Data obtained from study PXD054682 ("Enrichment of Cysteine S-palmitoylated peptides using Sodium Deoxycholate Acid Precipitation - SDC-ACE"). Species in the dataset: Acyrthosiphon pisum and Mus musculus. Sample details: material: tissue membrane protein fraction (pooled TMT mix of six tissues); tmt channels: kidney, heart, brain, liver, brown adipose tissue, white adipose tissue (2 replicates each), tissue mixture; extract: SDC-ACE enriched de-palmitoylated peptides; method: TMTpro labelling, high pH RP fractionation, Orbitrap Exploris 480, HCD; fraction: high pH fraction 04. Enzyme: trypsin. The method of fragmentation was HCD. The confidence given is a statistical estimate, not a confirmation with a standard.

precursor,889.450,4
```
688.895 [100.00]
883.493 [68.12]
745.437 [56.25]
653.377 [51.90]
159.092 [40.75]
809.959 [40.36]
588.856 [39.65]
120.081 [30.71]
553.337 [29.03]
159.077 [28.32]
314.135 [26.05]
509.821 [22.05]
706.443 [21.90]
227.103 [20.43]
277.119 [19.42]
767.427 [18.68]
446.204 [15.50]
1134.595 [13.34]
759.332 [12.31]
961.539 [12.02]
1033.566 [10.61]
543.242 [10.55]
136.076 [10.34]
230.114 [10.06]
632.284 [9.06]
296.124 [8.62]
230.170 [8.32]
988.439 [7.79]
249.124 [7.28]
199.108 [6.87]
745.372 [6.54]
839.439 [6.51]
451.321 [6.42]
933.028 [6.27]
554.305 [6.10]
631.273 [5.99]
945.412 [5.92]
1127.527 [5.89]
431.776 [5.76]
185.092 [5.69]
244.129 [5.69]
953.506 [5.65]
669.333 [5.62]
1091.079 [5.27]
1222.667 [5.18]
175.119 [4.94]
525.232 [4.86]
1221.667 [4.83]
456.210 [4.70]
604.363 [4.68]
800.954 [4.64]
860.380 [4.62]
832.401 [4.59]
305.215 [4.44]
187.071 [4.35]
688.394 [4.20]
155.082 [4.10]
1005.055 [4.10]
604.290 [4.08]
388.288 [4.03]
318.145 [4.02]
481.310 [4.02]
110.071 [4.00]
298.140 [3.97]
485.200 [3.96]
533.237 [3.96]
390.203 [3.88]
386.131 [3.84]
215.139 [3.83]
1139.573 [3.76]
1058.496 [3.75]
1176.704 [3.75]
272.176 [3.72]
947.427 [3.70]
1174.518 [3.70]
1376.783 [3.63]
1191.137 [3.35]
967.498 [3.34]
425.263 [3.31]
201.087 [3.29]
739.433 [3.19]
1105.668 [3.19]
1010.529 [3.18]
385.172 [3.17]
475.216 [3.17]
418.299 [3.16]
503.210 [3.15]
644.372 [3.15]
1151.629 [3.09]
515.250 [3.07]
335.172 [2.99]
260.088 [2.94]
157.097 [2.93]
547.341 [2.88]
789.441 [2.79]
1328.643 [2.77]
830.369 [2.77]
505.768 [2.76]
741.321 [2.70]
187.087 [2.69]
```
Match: SAAPESPGYQWLSDGSGVFEIAEASGVRPGTK(+304.21) - 99%
Mods: a TMTpro tag on K32
Theoretical neutral mass: 3553.7650 Da
Intensity explained: 81%
Bonds covered: 25 of 31
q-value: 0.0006
From protein: Heat shock protein 75 kDa, mitochondrial (Trap1, Q9CQN1)
Taxon: Mus musculus
Observed mass: 3553.771 Da
Order taken from the database: S1-A2, P4-E5, P7-Y9, P29-T31
Peak assignments: y11 2+ (688.895), y14 2+ (883.493), y12 2+ (745.437), y10 2+ (653.377), imm W (159.092), y13 2+ (809.959), y9 2+ (588.856), imm F (120.081), y8 2+ (553.337), b2 (159.077), internal PES (314.135), y7 2+ (509.821), y4 (706.443), internal PE (227.103), internal FE (277.119), internal PGYQ (446.204), y20 2+ (1134.595), y16 2+ (961.539), y18 2+ (1033.566), b6 (543.242), imm Y (136.076), b3 (230.114), internal PGYQW (632.284), internal PES-H2O (296.124), b10 (988.439), internal FE-CO (249.124), internal PE-CO (199.108), internal PGYQWL (745.372), y1 (451.321), y15 2+ (933.028), internal PESPGY (631.273), y5 2+ (431.776), internal SP (185.092), internal SGV (244.129), y19 2+ (1091.079), b6-H2O (525.232), b5 (456.210), y13-H2O 2+ (800.954), b9 (860.380), whole tag (305.215), internal PG (155.082), y17 2+ (1005.055), internal PGY (318.145), y6 2+ (481.310), internal APE (298.140), internal FEI (390.203), y9 (1176.704), b11 (1174.518), y11 (1376.783), y21 2+ (1191.137), internal AE (201.087), y8 (1105.668), internal APES (385.172), y10-H2O 2+ (644.372), a6 (515.250), internal SDG (260.088), internal GV (157.097)